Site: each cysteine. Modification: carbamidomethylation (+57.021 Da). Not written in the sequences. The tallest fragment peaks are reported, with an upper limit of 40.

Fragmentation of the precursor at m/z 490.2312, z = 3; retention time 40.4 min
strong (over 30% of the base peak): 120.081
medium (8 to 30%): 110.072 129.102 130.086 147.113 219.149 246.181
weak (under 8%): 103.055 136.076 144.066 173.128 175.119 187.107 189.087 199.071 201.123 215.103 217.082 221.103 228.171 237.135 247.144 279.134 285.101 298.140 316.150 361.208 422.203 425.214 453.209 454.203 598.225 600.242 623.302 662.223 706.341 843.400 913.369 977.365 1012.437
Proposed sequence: FVDTVHM(ox)FDDVK - 99%
Modified residues: oxidation on M7; Explained intensity: 87%; Bond coverage: 6 of 11; Protein match: D-fructose 1,6-bisphosphatase class 2/sedoheptulose 1,7-bisphosphatase (Synpcc7942_0505, Q31QY2); Taxon: Synechococcus elongatus; Observed mass: 1467.672 Da
Matched peaks: 110.072: imm. H, 120.081: imm. F, 129.102: y1-H2O, 130.086: y1-NH3, 147.113: y1, 173.128: internal-TV-CO, 187.107: internal-VD-CO, 189.087: internal-DT-CO, 199.071: internal-DT-H2O, 201.123: internal-TV, 215.103: internal-VD, 217.082: internal-DT, 219.149: a2, 228.171: y2-H2O, 237.135: internal-VH, 246.181: y2, 247.144: b2, 285.101: internal-HM(ox), 298.140: internal-VDT-H2O, 316.150: internal-VDT, 361.208: y3, 422.203: y7-CH4SO^2, 453.209: internal-DTVH, 454.203: y7^2, 623.302: y5, 706.341: y6-CH4SO, 843.400: y7-CH4SO

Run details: Derived from Synechococcus elongatus PCC 7942 = FACHB-805. Conditions of this sample: strain: PCC 7942; material: isolated thylakoid membranes; genotype: wild type; medium: BG11; treatment: growth light (40 µmol photons m-2 s-1); time: 14 days. Digest: trypsin. Acquired on Q Exactive.